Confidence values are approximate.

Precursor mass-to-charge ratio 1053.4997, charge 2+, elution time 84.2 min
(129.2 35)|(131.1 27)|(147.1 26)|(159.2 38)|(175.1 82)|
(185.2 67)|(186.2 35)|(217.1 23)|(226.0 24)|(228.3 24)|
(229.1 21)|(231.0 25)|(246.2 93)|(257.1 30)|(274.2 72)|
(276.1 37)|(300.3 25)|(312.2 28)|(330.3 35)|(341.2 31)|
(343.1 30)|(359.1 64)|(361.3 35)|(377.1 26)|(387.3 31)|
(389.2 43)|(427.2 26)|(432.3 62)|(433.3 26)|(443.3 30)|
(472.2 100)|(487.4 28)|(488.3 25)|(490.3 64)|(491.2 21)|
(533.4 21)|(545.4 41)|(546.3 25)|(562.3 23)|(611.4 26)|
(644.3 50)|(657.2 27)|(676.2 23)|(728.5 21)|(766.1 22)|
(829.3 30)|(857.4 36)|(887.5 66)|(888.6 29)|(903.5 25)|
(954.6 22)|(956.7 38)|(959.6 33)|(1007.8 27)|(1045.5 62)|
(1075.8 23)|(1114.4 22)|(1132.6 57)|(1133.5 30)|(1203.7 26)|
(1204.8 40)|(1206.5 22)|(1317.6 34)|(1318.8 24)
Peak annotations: immonium W 159.2, y1 175.1, y2-H2O 228.3, y2 or a2 246.2, b2-NH3 257.1, b2 274.2, a3 361.3, b3 389.2, y4 432.3, b4-H2O 472.2, b4 490.3, b4 isotope 491.2, y5 545.4, y6 644.3, y8 887.5, y8 isotope 888.6, b8 903.5, y10 1045.5, y11 1132.6, y11 isotope 1133.5, y12 1203.7, y13 1317.6
Assignment: LC[+57.0215]DTIADNASSAGWVLGEAR (almost certain, 99%)
Elemental formula: C88H140N26O32S; Calculated mass: 2104.9848 Da; Source protein: 2-keto-4-pentenoate hydratase (MSMEG_5940, A0R4S8); Species: Mycolicibacterium smegmatis; Order not fixed by the main ion series: L1-C2, I5-D7, S11-A12, G13-W14, G17-A19

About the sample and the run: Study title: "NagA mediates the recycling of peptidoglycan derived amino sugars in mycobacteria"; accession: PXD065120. The sample derives from Mycolicibacterium smegmatis. Cleavage enzyme: trypsin. Instrument used: Orbitrap Fusion. Low-resolution MS/MS; allow 0.5 m/z on fragment masses.